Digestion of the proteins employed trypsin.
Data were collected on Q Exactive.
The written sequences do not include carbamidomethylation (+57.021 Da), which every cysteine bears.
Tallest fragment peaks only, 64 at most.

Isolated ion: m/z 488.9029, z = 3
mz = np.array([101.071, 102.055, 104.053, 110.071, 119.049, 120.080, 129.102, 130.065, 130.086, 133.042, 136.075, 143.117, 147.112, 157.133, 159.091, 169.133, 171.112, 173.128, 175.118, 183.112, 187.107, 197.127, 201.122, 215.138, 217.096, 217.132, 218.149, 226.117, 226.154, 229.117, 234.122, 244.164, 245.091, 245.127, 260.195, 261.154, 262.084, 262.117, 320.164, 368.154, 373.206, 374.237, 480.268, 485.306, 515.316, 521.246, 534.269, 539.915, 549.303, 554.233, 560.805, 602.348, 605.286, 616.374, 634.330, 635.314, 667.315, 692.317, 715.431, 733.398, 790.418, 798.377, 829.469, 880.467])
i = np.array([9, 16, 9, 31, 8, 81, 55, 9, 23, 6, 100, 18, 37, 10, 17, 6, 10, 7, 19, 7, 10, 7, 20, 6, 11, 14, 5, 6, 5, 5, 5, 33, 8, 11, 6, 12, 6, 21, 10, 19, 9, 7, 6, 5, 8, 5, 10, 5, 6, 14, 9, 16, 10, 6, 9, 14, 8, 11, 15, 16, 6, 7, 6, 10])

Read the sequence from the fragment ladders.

The uncharged mass of the precursor at m/z 488.9029 (3+) is 1463.687 Da.

With water plus a proton (19.018) as the starting point, the y ladder from the C-terminus reads:
y1 147.112: +128.094 = K
y2 261.154: +114.042 = N
y3 374.237: +113.083 = L/I
y4 534.269: +160.032 = C(+57.02)
y5 635.314: +101.045 = T
y6 798.377: +163.063 = Y
Subtract the last y ion from the whole peptide (MH+): 666.32 = a gap, not read here

For the b series, read from the N-terminus and start from a proton (1.007):
b? 368.154: +367.147 = a gap, not read here
b? 554.233: +186.079 = W
b? 667.315: +113.082 = L/I

Putting the steps together: [367.147]WLYTCLNK. This is not a full sequence. L = Leu or Ile.

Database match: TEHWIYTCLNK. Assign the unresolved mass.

Gap 367.147 -> TEH (367.149)
The peptide's calculated mass is 1463.687 Da.

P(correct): 0.99
Ion assignments: y1+ +K (147.112), y2+ +N (261.154), y3+ +L (374.237), y4+ +C (534.269), y5+ +T (635.314), y6+ +Y (798.377), b3+ +TEH (368.154), b4+ +W (554.233), b5+ +I (667.315), y1-H2O+ (129.102), y1-NH3+ (130.086), Imm-E (102.055), Imm-H (110.071), Imm-C(cam) (133.042), Imm-Y (136.075), Imm-W (159.091)